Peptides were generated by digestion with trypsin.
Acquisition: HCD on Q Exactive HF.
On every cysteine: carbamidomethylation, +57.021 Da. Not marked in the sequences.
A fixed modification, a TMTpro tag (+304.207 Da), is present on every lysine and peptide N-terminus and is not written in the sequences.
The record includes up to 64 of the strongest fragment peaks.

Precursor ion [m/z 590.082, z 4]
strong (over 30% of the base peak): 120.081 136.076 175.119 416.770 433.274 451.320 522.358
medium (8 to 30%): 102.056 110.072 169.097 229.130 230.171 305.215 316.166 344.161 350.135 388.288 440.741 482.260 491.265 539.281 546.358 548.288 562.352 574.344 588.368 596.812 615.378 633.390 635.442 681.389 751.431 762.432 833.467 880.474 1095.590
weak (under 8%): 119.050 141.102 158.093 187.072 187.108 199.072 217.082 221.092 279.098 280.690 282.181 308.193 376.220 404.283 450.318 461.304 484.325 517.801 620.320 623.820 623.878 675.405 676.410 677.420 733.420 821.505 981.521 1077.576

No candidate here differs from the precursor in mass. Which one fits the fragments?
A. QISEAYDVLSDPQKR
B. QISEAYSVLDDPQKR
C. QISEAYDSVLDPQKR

(A)

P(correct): 99%
Matched peaks:
immonium E	102.056
immonium Y	136.076
y1-NH3	158.093
y1	175.119
tag ion	305.215
int AYD	350.135
y4^2+	416.770
b1	433.274
y6^2+	517.801
b2	546.358
y7^2+	574.344
b3-H2O	615.378
y8^2+	623.878
b3	633.390
y9^2+	681.389
b4	762.432
b5	833.467